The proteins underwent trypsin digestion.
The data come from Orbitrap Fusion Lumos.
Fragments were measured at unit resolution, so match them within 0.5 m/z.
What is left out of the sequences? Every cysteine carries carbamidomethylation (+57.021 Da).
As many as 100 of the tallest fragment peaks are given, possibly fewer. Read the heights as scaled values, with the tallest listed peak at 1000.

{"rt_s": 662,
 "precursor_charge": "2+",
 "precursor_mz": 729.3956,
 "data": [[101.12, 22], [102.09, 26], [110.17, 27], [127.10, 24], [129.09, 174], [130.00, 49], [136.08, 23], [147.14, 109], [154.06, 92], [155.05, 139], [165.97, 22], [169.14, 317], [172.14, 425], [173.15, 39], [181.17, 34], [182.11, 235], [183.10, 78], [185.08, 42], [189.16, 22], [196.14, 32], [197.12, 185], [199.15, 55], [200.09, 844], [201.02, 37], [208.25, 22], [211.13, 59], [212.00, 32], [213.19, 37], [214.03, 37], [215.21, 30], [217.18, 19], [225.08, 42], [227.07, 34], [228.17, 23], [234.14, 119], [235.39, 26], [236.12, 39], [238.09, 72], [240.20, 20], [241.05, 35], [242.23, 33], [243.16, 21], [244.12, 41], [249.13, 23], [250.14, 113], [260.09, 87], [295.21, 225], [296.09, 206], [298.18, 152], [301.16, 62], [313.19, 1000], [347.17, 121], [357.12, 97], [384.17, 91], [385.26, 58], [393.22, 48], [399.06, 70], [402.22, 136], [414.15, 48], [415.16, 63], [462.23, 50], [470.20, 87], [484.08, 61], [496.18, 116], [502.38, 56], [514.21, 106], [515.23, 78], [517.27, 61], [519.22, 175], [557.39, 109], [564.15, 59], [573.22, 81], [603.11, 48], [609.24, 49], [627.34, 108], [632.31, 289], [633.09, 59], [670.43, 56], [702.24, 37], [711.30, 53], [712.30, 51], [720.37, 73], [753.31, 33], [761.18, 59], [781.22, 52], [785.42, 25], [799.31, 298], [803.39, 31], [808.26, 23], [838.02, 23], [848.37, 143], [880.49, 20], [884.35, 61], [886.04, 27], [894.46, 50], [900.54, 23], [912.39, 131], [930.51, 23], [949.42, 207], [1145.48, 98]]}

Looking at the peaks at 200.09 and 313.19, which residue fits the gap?
The distance between the peaks is 113.10, which fits the residue mass of leucine or isoleucine (L/I), 113.08.

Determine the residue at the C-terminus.
Lysine (K).

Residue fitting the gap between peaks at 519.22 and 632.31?
The residue mass of leucine or isoleucine (L/I) is 113.08, which matches the gap of 113.09.

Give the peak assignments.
{"y1": 147.14, "y2": 234.14, "y3": 347.17, "y4": 462.23, "y5": 519.22, "y6": 632.31, "y8": 848.37, "y9": 949.42, "y11": 1145.48, "y11^2+": 573.22, "b2": 200.09, "b3": 313.19, "y1-H2O": 129.09, "y2-NH3": 217.18, "b2-H2O": 182.11, "b3-H2O": 295.21, "b4-NH3": 393.22, "a1": 101.12, "a2": 172.14}

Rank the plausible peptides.
QAIPVTSELGDISK 0.99